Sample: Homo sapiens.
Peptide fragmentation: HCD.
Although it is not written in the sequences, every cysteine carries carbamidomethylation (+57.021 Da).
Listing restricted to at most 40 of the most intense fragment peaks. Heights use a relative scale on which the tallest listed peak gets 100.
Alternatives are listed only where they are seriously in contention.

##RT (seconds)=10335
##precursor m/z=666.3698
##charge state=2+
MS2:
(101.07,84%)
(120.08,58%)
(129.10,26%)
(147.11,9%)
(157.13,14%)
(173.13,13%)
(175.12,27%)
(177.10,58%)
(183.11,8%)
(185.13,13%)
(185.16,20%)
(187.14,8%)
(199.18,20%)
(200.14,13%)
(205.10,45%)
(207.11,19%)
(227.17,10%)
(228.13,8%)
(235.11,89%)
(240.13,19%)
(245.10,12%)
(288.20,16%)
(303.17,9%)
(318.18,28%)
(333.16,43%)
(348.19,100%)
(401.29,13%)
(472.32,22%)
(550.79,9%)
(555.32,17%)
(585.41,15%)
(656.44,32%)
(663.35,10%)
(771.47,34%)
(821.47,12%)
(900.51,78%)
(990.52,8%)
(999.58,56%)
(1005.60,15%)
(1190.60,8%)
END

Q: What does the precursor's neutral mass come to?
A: The value is 1330.725 Da, the product of (m/z − 1.00728) and 2.

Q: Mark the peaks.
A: 175.12 y1; 288.20 y2; 401.29 y3; 472.32 y4; 585.41 y5; 656.44 y6; 771.47 y7; 900.51 y8; 999.58 y9; 205.10 b2; 333.16 b3; 555.32 y10-H2O++; 177.10 a2; 157.13 int AL-CO; 185.13 int AL; 199.18 int LI-CO; 200.14 int QV-CO; 227.17 int LI; 228.13 int QV; 101.07 immonium Q; 120.08 immonium F

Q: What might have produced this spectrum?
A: GFQVEDALALIR
Conf.: 99%
Runners-up: none

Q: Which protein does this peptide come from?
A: RNA-binding protein PNO1 (PNO1, Q9NRX1), residues 143 to 154.

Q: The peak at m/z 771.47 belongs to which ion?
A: The peak at m/z 771.47 comes from y7, that is, the last 7 residues (DALALIR), charge 1+.

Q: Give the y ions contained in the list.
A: y1, y2, y3, y4, y5, y6, y7, y8 and y9.